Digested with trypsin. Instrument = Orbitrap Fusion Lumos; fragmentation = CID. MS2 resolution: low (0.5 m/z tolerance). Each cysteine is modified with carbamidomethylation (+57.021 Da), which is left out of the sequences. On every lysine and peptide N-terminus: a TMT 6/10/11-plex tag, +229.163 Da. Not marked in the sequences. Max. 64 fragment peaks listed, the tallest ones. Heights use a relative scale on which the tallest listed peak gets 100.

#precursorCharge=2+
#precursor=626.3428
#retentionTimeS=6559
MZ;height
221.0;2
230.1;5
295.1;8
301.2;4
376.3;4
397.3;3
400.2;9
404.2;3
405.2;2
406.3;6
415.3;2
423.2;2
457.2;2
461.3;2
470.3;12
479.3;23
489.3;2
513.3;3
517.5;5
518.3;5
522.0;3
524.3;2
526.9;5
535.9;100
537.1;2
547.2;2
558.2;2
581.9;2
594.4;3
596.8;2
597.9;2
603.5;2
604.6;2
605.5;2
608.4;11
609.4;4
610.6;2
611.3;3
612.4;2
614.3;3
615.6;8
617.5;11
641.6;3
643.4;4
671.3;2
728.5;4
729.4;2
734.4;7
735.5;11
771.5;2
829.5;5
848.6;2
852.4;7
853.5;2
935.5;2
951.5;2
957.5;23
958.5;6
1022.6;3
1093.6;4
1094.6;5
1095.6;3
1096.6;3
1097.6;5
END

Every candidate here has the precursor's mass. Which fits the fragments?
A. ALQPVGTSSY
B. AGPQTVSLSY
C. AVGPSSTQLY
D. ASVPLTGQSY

C, AVGPSSTQLY.

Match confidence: high
Peak assignments: 957.5 b8, 617.5 parent-H2O^2, 400.2 b2, 295.1 y2, 852.4 y8, 958.5 b8 iso1, 829.5 b7, 728.5 b6, 301.2 b1, 611.3 y5, 423.2 y3, 524.3 y4, 853.5 y8 iso1, 729.4 b6 iso1